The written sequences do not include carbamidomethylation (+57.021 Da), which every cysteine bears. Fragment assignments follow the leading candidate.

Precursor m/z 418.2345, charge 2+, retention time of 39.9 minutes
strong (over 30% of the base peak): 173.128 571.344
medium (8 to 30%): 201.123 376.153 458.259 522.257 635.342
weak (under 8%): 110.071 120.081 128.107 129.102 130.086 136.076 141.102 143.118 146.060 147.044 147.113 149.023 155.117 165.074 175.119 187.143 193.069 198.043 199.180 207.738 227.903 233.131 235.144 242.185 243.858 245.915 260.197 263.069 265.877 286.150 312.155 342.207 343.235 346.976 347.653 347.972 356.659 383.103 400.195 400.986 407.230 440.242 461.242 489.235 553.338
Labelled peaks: 173.128: a2, 571.344: y5-CH4SO, 635.342: y5, 201.123: b2, 522.257: y4, 376.153: int LDM[+15.9949], 458.259: y4-CH4SO, 407.230: y3, 343.235: y3-CH4SO, 129.102: y1-H2O, 147.113: y1, 260.197: y2, 130.086: y1-NH3, 263.069: int DM[+15.9949], 242.185: y2-H2O, 489.235: int LLDM[+15.9949]
Rank 1: SLLDM[+15.9949]LK
Probability correct: 0.98
Modifications: oxidation on M5
Mass error: +2.8 ppm
Intensity explained: 75%
Backbone bonds with an ion: 5 of 6
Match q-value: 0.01
Order not shown by the fragments: S1-L2

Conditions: Proteolysis: trypsin. MS/MS on Q Exactive, fragmentation by HCD.